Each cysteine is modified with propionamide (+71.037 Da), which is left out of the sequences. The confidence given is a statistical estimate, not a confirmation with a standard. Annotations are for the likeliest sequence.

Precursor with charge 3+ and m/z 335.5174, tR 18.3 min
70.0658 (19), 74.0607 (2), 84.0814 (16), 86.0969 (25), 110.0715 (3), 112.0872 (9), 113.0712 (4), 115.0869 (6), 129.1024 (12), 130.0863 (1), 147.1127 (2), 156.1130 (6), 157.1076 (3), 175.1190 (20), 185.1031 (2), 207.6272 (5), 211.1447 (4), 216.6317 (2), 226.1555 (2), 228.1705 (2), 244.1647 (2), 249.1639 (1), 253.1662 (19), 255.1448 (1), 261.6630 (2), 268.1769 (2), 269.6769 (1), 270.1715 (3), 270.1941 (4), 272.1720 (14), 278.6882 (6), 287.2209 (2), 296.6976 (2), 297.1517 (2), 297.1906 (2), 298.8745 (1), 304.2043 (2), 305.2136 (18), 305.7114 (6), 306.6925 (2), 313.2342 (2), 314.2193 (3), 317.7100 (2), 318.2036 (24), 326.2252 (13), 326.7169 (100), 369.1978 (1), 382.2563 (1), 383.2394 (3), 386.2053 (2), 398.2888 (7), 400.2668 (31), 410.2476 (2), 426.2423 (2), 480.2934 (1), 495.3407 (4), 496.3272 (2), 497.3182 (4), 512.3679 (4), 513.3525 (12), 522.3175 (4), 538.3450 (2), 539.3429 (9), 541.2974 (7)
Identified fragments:
175.1190 y1 +R
216.6317 y3 2+ +EK
157.1076 y1-H2O
207.6272 y3-H2O 2+
386.2053 y6-H2O 2+
84.0814 Imm-K-NH3
86.0969 Imm-L/I
112.0872 Imm-R-NH3
Leading candidate: SKEIDEKR, 0.35; or none of these, 0.65
Neutral mass: 1003.530 Da

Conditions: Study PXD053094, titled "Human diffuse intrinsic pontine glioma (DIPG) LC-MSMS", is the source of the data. Organism of origin: Homo sapiens. Conditions of this sample: material: anti-Flag immunoprecipitate from whole-cell lysate; extract: Flag affinity pull-down, SDS-PAGE gel bands. Digested with trypsin. Tandem mass spectra were obtained on Q Exactive HF by means of HCD fragmentation.